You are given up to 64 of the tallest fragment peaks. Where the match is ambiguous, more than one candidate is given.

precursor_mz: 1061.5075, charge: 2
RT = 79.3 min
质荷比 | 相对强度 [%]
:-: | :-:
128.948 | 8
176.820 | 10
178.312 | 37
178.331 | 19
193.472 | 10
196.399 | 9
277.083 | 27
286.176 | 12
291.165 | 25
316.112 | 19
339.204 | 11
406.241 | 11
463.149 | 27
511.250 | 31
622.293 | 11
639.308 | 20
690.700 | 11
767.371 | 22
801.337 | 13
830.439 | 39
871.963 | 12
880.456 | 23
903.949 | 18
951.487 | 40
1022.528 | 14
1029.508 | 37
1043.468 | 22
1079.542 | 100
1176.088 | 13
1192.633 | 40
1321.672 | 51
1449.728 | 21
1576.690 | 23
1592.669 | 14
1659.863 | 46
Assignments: {"291.17": "y3", "511.25": "y5", "639.31": "y6", "767.37": "y7", "880.46": "y8", "951.49": "y9", "1022.53": "y10", "1079.54": "y11", "1192.63": "y12", "1321.67": "y13", "1449.73": "y14", "1659.86": "y16", "830.44": "y16^2", "903.95": "y17^2", "316.11": "b3", "463.15": "b4", "801.34": "b7", "1043.47": "b9", "1029.51": "p-CH4SO^2", "277.08": "internal EM[+15.9949]", "339.20": "internal PLQ"}
Top candidate: GEEM[+15.9949]PLQELGAALQQGYSGK (prob. 99%)
Mods: oxidation on M4
Chemical formula: C90H144N24O33S
Monoisotopic mass: 2121.0048 Da
Mass error: -2.1 ppm
Order not shown by the fragments: G1-E3, P5-L6, G16-Y17, S18-K20

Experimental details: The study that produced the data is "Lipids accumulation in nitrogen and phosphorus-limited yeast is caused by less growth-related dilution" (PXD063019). The study covers Yarrowia lipolytica and Rhodotorula toruloides. Sample details: strain: IFO0880; material: cells; method: label-free data-dependent acquisition, Orbitrap Fusion Lumos. The protease here was trypsin. Fragmentation | HCD.